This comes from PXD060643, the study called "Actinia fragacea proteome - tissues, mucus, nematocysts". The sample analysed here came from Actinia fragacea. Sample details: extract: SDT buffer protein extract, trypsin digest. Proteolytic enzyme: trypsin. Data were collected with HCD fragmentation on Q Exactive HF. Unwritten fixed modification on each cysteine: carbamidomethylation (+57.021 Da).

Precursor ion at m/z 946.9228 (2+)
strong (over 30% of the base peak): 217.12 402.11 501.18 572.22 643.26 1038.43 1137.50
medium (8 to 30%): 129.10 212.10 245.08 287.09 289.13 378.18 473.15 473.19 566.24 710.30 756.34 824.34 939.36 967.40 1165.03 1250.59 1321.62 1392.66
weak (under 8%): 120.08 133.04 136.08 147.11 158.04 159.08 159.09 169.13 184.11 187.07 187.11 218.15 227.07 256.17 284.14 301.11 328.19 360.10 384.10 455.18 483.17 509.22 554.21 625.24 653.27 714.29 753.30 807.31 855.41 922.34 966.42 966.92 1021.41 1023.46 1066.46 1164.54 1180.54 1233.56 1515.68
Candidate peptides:
#1 [Acetyl]-ADEDVAALVVDNGSGMCK, probability 0.90
Mods: acetylation on the N-terminus
Intensity explained: 34%
Bond coverage: 8 of 17
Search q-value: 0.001
Observed mass: 1891.831 Da
Peak labels: 147.11 is y1, 753.30 is y7, 967.40 is y9, 1066.46 is y10, 1250.59 is y12, 1321.62 is y13, 473.15 is b4, 572.22 is b5, 643.26 is b6, 714.29 is b7, 129.10 is y1-H2O, 289.13 is y2-H2O, 1233.56 is y12-NH3, 554.21 is b5-H2O, 625.24 is b6-H2O, 256.17 is int. AAL, 360.10 is int. DED, 133.04 is imm(C(cam))